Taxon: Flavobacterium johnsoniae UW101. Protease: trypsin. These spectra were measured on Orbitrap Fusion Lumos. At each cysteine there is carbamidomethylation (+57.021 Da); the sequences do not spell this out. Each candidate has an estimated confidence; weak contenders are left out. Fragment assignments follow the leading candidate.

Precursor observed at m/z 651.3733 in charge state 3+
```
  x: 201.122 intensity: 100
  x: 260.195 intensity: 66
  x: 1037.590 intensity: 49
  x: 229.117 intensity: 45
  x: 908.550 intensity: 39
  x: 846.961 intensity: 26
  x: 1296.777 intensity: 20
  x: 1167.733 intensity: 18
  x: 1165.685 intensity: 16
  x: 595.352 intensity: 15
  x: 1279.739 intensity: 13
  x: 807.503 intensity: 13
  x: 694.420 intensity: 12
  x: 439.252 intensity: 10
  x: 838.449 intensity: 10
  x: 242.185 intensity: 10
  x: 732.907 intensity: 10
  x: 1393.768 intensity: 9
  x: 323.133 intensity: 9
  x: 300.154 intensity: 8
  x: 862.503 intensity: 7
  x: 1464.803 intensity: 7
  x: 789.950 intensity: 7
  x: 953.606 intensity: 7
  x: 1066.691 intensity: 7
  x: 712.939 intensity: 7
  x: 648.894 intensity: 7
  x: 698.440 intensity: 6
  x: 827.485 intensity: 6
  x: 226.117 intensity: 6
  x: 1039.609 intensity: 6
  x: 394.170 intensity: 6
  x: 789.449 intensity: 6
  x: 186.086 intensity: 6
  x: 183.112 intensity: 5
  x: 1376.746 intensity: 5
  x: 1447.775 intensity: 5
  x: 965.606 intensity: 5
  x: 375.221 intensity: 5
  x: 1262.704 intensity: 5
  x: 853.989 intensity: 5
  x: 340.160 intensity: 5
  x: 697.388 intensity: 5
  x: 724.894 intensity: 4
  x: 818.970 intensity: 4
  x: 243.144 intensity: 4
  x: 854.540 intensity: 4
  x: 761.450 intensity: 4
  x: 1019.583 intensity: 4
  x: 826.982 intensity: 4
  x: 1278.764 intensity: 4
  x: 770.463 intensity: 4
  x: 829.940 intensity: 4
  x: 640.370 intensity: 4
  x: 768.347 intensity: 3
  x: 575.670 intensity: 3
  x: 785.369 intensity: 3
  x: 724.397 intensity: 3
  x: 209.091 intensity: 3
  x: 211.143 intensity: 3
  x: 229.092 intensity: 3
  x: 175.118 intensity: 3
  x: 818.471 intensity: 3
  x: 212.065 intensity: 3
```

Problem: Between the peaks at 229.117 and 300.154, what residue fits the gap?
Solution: gap=71.037; residue=alanine (A); residue mass=71.037

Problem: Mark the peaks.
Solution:
- a2, 201.12
- y2, 260.20
- b2, 229.12
- b15 2+, 846.96
- y11, 1296.78
- y10, 1167.73
- int(PLLD), 439.25
- b15-NH3 2+, 838.45
- y2-H2O, 242.19
- b13 2+, 732.91
- b3, 300.15
- y15 2+, 862.50
- b13, 1464.80
- b14 2+ isotope, 789.95
- y8, 953.61
- y9, 1066.69
- y12 2+, 712.94
- y11 2+, 648.89
- y6, 698.44
- y14 2+ isotope, 827.49
- b14 2+, 789.45
- int(AN), 186.09
- b13-NH3, 1447.78
- y3, 375.22
- y15-NH3 2+, 853.99
- b13-NH3 2+ isotope, 724.89
- y14-NH3 2+ isotope, 818.97
- int(NK), 243.14
- y7, 854.54
- y13-NH3 2+, 761.45
- y14 2+, 826.98
- y11-H2O, 1278.76
- b7-NH3, 768.35
- b7, 785.37
- b13-NH3 2+, 724.40
- int(PL), 211.14
- int(NN), 229.09
- y14-NH3 2+, 818.47

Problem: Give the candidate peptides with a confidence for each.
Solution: DLANNKETLVRPLLDLK
Confidence: almost certain

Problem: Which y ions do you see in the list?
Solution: y2, y3, y6, y7, y8, y9, y10, y11, y12, y14 and y15.